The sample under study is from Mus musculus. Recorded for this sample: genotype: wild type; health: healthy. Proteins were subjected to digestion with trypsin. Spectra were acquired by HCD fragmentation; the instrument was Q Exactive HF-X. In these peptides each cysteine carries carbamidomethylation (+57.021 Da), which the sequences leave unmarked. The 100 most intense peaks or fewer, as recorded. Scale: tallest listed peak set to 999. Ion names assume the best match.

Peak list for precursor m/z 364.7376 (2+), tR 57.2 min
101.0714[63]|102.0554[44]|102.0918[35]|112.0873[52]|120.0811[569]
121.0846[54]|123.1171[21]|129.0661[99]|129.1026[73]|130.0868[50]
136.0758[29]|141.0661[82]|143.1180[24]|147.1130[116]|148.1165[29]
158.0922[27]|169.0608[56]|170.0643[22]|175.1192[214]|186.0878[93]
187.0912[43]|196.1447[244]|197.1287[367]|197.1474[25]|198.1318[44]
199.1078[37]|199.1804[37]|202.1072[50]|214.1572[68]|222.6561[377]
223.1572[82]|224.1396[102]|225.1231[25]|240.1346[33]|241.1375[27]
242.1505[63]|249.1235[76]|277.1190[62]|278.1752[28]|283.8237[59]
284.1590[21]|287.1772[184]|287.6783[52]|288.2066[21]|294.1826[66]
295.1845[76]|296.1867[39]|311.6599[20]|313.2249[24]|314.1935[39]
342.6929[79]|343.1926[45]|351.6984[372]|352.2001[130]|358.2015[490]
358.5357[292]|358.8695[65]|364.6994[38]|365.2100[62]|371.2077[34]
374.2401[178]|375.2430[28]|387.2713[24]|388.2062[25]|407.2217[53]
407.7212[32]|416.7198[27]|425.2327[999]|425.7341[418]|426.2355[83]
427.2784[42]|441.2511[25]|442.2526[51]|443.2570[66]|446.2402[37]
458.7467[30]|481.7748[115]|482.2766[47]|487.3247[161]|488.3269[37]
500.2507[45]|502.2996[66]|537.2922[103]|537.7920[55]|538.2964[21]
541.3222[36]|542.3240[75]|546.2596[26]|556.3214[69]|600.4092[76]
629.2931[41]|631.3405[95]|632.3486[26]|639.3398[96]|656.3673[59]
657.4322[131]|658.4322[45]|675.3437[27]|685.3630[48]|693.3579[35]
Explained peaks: 147.1130 y1 +K; 374.2401 y4 +GGI; 487.3247 y5 +I; 600.4092 y6 +L; 657.4322 y7 +G; 129.0661 b2 +AG; 242.1505 b3 +L; 129.1026 y1-H2O; 130.0868 y1-NH3; 224.1396 b3-H2O; 101.0714 a2; 214.1572 a3; 148.1165 y1 M+1; 375.2430 y4 M+1; 488.3269 y5 M+1; 658.4322 y7 M+1
Top candidate: AGLIGGIK - very likely, 90%
PTMs: none
Elemental formula: C33H61N9O9
Matched intensity: 14%
Bonds covered: 5 of 7
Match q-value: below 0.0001
Taxon: Mus musculus
Neutral mass: 727.461 Da